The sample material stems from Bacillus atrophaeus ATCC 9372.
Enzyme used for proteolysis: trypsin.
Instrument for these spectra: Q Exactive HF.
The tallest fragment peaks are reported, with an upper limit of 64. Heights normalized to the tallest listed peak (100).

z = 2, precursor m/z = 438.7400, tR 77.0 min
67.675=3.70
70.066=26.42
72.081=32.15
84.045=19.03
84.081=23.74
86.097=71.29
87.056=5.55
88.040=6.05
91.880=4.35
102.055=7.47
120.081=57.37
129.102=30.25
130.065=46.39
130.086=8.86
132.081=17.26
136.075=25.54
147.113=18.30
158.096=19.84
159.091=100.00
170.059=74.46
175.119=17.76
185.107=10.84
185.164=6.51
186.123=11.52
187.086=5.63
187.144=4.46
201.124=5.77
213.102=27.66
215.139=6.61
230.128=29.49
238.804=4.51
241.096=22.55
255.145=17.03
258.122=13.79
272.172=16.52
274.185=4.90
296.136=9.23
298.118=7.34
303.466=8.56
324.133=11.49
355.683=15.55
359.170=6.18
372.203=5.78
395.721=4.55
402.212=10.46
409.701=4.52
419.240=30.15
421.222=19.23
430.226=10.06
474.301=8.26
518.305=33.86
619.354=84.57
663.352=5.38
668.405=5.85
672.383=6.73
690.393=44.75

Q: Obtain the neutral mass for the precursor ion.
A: Subtract 1.00728 from the m/z and multiply the result by 2: 875.465 Da.

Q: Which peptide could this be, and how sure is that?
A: {"WATVFPR": "secure"}

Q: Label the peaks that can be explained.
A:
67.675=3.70 ?
70.066=26.42 imm(P)
72.081=32.15 imm(V)
84.045=19.03 ?
84.081=23.74 ?
86.097=71.29 ?
87.056=5.55 ?
88.040=6.05 ?
91.880=4.35 ?
102.055=7.47 ?
120.081=57.37 imm(F)
129.102=30.25 ?
130.065=46.39 ?
130.086=8.86 ?
132.081=17.26 ?
136.075=25.54 ?
147.113=18.30 ?
158.096=19.84 ?
159.091=100.00 imm(W)
170.059=74.46 ?
175.119=17.76 y1
185.107=10.84 ?
185.164=6.51 ?
186.123=11.52 ?
187.086=5.63 ?
187.144=4.46 ?
201.124=5.77 internal-TV
213.102=27.66 ?
215.139=6.61 ?
230.128=29.49 a2
238.804=4.51 ?
241.096=22.55 ?
255.145=17.03 y2-NH3
258.122=13.79 b2
272.172=16.52 y2
274.185=4.90 ?
296.136=9.23 ?
298.118=7.34 ?
303.466=8.56 ?
324.133=11.49 ?
355.683=15.55 ?
359.170=6.18 b3
372.203=5.78 ?
395.721=4.55 ?
402.212=10.46 y3-NH3
409.701=4.52 ?
419.240=30.15 y3
421.222=19.23 ?
430.226=10.06 p-NH3²⁺
474.301=8.26 ?
518.305=33.86 y4
619.354=84.57 y5
663.352=5.38 ?
668.405=5.85 ?
672.383=6.73 y6-H2O
690.393=44.75 y6

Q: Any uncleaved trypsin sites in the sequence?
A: There are none.

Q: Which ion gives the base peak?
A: The peak at m/z 159.091 is assigned to imm(W), which represents the immonium ion of tryptophan.